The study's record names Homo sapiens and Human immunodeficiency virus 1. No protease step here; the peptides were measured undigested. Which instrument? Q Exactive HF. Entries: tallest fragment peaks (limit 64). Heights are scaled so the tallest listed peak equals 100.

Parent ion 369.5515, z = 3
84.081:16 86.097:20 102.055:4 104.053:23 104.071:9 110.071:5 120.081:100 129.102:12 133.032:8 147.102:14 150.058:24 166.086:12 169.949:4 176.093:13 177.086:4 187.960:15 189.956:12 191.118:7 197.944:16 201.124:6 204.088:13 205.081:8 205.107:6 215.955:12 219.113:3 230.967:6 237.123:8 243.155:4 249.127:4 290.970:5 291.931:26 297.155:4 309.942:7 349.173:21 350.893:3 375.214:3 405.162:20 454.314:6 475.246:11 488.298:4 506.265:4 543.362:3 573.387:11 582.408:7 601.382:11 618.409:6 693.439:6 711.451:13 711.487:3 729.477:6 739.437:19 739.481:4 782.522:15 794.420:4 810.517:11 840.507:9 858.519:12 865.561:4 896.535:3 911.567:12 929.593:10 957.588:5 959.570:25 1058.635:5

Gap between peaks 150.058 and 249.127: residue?
Difference 99.069, in line with valine (V) (residue mass 99.068).

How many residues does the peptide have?
It contains 9 residues.

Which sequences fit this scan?
FARLIKEVM
P(correct): 0.99
Other candidates: nothing close

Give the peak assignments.
- y1, 150.058
- y2, 249.127
- y4, 506.265
- y8, 959.570
- b2, 219.113
- b3, 375.214
- b4, 488.298
- b5, 601.382
- b6, 729.477
- b7, 858.519
- b8, 957.588
- b7-H2O, 840.507
- a2, 191.118
- a5, 573.387
- a8, 929.593
- internal ARLI, 454.314
- immonium K-NH3, 84.081
- immonium L/I, 86.097
- immonium E, 102.055
- immonium M, 104.053
- immonium F, 120.081

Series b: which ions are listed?
b2, b3, b4, b5, b6, b7 and b8.

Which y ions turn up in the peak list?
y1, y2, y4 and y8.

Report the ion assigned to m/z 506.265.
What appears at m/z 506.265 is y4, namely the last 4 residues (KEVM), charge 1+.

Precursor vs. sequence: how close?
Calculated m/z: 369.5512; error: +0.8 ppm.